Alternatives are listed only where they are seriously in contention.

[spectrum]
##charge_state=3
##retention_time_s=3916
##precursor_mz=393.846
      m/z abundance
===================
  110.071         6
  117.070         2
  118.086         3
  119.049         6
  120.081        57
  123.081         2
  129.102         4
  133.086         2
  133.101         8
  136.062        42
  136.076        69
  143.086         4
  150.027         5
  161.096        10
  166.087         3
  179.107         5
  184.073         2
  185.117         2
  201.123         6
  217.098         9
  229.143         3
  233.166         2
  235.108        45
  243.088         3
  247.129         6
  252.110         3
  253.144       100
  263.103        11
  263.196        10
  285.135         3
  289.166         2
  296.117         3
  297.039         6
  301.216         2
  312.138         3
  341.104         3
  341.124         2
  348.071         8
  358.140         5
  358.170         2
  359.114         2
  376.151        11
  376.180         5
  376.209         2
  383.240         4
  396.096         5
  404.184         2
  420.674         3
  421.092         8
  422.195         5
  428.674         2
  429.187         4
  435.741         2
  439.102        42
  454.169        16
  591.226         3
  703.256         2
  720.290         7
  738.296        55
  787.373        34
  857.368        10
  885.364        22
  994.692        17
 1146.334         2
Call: FHHNSDFYI
Est. probability: 0.95
Chemical formula: C56H70N14O15 | Calculated mass: 1178.5145 Da | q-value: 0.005 | Organism: Homo sapiens | Observed mass: 1178.516 Da | Residues the ladder does not order: F1-H2, N4-S5, Y8-I9
Peak assignments:
Imm-Y 136.076
Imm-F 120.081
b(6) 738.296
b(7) 885.364
int HNSD 454.169
a(7) 857.368
b(6)-H2O 720.290
Imm-H 110.071
b(3) 422.195
b(2) 285.135
b(5)^2+ 312.138
b(3)-H2O 404.184

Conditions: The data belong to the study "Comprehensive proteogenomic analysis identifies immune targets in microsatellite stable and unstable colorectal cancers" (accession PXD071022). Organism: Homo sapiens. Sample conditions: material: primary tumor tissue (colon); clinical group: colorectal adenocarcinoma; extract: HLA class I peptides (W6/32 immunoprecipitation). Data were acquired on peptides that had not been treated with a protease. Instrument of acquisition: Orbitrap Ascend.